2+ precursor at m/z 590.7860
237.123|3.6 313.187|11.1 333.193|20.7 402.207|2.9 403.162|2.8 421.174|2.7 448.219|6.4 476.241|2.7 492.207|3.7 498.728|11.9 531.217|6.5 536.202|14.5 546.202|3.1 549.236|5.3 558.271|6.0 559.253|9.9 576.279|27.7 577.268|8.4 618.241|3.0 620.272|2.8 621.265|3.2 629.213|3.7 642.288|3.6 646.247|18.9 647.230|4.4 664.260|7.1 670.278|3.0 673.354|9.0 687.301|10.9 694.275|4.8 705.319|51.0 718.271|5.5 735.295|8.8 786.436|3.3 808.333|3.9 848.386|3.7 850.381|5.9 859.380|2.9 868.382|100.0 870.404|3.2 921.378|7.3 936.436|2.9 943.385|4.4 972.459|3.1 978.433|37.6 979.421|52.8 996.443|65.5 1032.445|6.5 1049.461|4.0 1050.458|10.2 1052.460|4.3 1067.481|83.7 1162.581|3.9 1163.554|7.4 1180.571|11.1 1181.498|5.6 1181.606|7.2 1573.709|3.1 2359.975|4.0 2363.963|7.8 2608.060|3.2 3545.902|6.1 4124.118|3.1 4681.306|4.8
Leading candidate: IAQYEQDWK
Assignment confidence: 99%
Runners-up: nothing close
Mods: none
Error: +1.2 ppm
Matched intensity: 73%
Cleavages seen: 7 of 8
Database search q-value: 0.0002
Precursor neutral mass: 1179.557 Da
Stretches of unproven order: W8-K9
Interpreted peaks:
| m/z | ion |
|---|---|
| 313.187 | b3 |
| 333.193 | y2 |
| 403.162 | internal QYE-H2O |
| 421.174 | internal QYE |
| 448.219 | y3 |
| 492.207 | internal AQYE |
| 498.728 | y7++ |
| 536.202 | internal YEQD |
| 558.271 | y4-H2O |
| 559.253 | y4-NH3 |
| 576.279 | y4 |
| 687.301 | y5-H2O |
| 705.319 | y5 |
| 848.386 | b7 |
| 850.381 | y6-H2O |
| 868.382 | y6 |
| 978.433 | y7-H2O |
| 979.421 | y7-NH3 |
| 996.443 | y7 |
| 1049.461 | y8-H2O |
| 1050.458 | y8-NH3 |
| 1067.481 | y8 |
| 1180.571 | precursor |

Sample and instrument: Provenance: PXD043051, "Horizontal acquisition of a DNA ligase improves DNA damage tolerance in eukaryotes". Organism(s): Adineta vaga. Sample details: material: whole animal soluble protein extract. Digestion was done with trypsin. The measurements were made on timsTOF Pro.